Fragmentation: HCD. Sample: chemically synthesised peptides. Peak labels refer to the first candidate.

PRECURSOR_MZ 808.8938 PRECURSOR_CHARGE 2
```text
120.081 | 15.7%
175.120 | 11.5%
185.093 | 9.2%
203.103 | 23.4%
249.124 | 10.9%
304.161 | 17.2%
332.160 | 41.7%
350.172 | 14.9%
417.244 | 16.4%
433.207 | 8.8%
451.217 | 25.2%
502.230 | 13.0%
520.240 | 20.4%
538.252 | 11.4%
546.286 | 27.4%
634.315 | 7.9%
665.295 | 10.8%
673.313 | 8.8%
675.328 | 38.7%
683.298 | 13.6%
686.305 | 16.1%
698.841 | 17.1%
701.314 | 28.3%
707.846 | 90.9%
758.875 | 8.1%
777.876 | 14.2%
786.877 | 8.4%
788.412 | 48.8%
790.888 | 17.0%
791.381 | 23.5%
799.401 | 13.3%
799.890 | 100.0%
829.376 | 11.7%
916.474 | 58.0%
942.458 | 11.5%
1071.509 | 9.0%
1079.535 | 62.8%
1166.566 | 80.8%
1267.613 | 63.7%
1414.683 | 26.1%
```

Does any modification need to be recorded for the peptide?
The answer is no.

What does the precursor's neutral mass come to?
It comes to 1615.773 Da, via (m/z − 1.00728) × 2.

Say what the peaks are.
120.081 imm. F, 175.120 y1, 185.093 b2-H2O, 203.103 b2, 249.124 TF internal, 304.161 y2, 332.160 b3-H2O, 350.172 b3, 417.244 y3, 433.207 b4-H2O, 451.217 b4, 520.240 b5-H2O, 538.252 b5, 546.286 y4, 634.315 y10++, 675.328 y5, 683.298 b6-H2O, 698.841 y11-H2O++, 701.314 b6, 707.846 y11++, 788.412 y6, 799.890 parent-H2O++, 829.376 b7, 916.474 y7, 942.458 b8, 1071.509 b9, 1079.535 y8, 1166.566 y9, 1267.613 y10, 1414.683 y11

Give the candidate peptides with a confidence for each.
1. TTFTSYQLEELER [high, 99%]

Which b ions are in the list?
b2, b3, b4, b5, b6, b7, b8 and b9.

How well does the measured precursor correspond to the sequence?
Calc. m/z 808.8938, error 0.0 ppm.